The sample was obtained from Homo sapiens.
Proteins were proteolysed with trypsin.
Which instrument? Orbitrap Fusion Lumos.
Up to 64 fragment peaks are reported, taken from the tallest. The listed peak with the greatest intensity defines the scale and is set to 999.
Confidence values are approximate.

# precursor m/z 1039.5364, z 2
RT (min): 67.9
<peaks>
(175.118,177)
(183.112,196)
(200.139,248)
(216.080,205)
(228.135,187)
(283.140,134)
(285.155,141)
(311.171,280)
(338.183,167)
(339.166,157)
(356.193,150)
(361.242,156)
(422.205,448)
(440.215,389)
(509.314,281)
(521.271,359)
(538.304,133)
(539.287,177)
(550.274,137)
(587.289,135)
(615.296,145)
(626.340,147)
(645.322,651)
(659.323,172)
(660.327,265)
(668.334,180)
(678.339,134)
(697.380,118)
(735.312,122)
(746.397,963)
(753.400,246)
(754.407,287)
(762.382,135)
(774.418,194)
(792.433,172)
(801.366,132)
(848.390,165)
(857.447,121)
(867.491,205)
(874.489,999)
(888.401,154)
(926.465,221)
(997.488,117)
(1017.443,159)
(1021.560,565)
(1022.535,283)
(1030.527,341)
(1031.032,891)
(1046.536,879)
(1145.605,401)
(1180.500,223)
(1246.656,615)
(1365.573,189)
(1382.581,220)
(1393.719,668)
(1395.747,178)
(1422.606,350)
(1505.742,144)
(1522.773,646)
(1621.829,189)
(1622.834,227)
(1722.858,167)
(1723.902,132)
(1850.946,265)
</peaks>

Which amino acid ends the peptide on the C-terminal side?
That is arginine (R).

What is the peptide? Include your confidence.
  QVGATVEFTVGDKPVNNFR: confident

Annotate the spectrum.
ion	m/z
y1	175.118
y4	550.274
y6	746.397
y7	874.489
y9	1046.536
y10	1145.605
y11	1246.656
y12	1393.719
y13	1522.773
y14	1621.829
y15	1722.858
y17	1850.946
b2	228.135
b3	285.155
b4	356.193
y13-NH3	1505.742
b4-H2O	338.183
b4-NH3	339.166
b5-NH3	440.215
b6-H2O	538.304
b6-NH3	539.287
b7-NH3	668.334
a2	200.139
precursor-H2O^2	1030.527
precursor-NH3^2	1031.032
internal PVN	311.171
y14+i	1622.834

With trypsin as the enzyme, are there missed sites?
No, none.

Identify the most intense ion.
m/z 874.489, ion y7, the last 7 residues (KPVNNFR), charge 1+.